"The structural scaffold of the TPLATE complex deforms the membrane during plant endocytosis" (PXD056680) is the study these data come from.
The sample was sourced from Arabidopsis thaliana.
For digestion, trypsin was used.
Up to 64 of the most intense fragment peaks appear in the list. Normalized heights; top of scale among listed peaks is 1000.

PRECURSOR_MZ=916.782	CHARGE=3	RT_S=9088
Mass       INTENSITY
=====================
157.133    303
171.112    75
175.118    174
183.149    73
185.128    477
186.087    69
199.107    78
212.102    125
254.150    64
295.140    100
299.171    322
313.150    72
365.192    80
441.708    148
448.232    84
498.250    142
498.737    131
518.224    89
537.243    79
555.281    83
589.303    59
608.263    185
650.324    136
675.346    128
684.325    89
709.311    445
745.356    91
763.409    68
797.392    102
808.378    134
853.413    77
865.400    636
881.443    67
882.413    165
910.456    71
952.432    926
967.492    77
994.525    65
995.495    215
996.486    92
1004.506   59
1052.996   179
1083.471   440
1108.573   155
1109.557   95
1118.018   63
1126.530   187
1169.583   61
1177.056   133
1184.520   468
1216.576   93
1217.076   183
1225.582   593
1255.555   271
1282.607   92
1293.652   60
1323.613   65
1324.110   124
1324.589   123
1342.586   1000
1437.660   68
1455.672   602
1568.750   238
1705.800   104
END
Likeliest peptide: LANPTFGDLNHLISATMSGVTC[+57.0215]C[+57.0215]LR
Confidence: high, 99%
Modified residues: carbamidomethylation on C22 and carbamidomethylation on C23; Calculated monoisotopic mass: 2747.3193 Da; Bonds covered: 19 of 24; Precursor neutral mass: 2747.324 Da
Annotated peaks:
- 175.12: y1
- 448.23: y3
- 608.26: y4
- 709.31: y5
- 808.38: y6
- 865.40: y7
- 952.43: y8
- 1083.47: y9
- 1184.52: y10
- 1255.56: y11
- 1342.59: y12
- 1455.67: y13
- 1568.75: y14
- 1705.80: y15
- 853.41: y15^2+
- 1053.00: y19^2+
- 1126.53: y20^2+
- 1177.06: y21^2+
- 1225.58: y22^2+
- 1282.61: y23^2+
- 185.13: b2
- 299.17: b3
- 1293.65: b12
- 1324.59: y12-H2O
- 1437.66: y13-H2O
- 1118.02: y20-NH3^2+
- 1216.58: y22-H2O^2+
- 1217.08: y22-NH3^2+
- 157.13: a2
- 171.11: internal-PT-CO
- 186.09: internal-AN
- 199.11: internal-PT
- 212.10: internal-NP
- 295.14: internal-NPT-H2O
- 313.15: internal-NPT
- 365.19: internal-LNH
- 518.22: internal-PTFGD